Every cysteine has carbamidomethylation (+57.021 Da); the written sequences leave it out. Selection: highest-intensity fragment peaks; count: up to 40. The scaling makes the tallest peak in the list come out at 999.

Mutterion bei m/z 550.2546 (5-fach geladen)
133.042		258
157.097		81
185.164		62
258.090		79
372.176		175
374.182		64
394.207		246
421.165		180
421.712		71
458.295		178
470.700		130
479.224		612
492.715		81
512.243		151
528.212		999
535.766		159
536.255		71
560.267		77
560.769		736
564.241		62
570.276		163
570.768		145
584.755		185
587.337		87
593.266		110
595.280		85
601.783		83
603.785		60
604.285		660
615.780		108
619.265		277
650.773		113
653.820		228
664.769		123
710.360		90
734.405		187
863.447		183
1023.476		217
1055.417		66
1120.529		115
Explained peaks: 458.295 (y(3)), 587.337 (y(4)), 734.405 (y(5)), 863.447 (y(6)), 1023.476 (y(7)), 512.243 (y(7)^2), 1120.529 (y(8)), 560.769 (y(8)^2), 374.182 (y(8)^3), 604.285 (y(9)^2), 653.820 (y(10)^2), 710.360 (y(11)^2), 421.165 (b(7)^2), 470.700 (b(8)^2), 1055.417 (b(9)), 528.212 (b(9)^2), 584.755 (b(10)^2), 664.769 (b(11)^2), 595.280 (y(9)-H2O^2), 394.207 (b(4)-H3PO4), 372.176 (b(7)-H3PO4^2), 421.712 (b(8)-H3PO4^2), 479.224 (b(9)-H3PO4^2), 535.766 (b(10)-H3PO4^2), 615.780 (b(11)-H3PO4^2), 258.090 (internal PC), 564.241 (internal PHDVD), 133.042 (immonium C(cam))
Putative IDs:
1. R(+10)SAS(ph)PHDVDLCLVSPCEFEHR(+10)K(+8), probability 0.80
2. R(+10)S(ph)ASPHDVDLCLVSPCEFEHR(+10)K(+8), probability 0.20
The fragments leave the site open.
Source protein: Microtubule-associated protein 1S (MAP1S, Q66K74) | Position in protein: 728-749

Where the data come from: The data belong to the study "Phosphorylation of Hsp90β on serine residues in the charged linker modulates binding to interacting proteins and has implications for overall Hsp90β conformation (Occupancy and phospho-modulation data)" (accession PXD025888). In terms of species, the sample is from Homo sapiens. Mass spectrometer used: Orbitrap Fusion.